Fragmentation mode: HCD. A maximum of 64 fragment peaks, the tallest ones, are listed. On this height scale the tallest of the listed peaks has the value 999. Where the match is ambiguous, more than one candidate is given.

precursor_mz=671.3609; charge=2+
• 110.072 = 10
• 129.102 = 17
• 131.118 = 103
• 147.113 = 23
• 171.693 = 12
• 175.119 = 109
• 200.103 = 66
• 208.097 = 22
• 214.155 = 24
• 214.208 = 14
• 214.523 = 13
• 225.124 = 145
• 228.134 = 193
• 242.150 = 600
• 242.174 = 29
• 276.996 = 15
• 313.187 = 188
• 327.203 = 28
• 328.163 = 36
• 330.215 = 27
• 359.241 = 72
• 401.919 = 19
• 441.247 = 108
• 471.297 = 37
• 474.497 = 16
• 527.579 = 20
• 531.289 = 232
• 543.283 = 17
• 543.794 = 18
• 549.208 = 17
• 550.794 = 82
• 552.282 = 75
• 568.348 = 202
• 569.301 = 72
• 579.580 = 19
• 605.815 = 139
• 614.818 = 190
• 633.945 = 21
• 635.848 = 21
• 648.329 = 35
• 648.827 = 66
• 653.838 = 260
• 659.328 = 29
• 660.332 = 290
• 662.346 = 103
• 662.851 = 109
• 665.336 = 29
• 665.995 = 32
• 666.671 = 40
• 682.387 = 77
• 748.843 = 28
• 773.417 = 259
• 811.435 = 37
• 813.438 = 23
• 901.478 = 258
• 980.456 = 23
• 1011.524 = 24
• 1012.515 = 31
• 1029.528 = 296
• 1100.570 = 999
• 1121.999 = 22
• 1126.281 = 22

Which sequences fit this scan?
{"IQAQQLQ(deam)GDALR": 0.99}

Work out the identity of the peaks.
y1 = 175.119 | int(QA) = 200.103 | a2 = 214.155 | b2-NH3 = 225.124 | b2 = 242.150 | b3 = 313.187 | int(QAQ) = 328.163 | y3 = 359.241 | b4 = 441.247 | y5 = 531.289 | y10²⁺ = 550.794 | b5-NH3 = 552.282 | b5 = 569.301 | y11-H2O²⁺ = 605.815 | y11²⁺ = 614.818 | y6 = 660.332 | precursor-H2O²⁺ = 662.346 | precursor-NH3²⁺ = 662.851 | b6 = 682.387 | y7 = 773.417 | b7 = 811.435 | y8 = 901.478 | y9-H2O = 1011.524 | y9-NH3 = 1012.515 | y9 = 1029.528 | y10 = 1100.570

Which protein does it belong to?
Signal transducer and activator of transcription 5A (STAT5A, P42229), residues 5 to 16.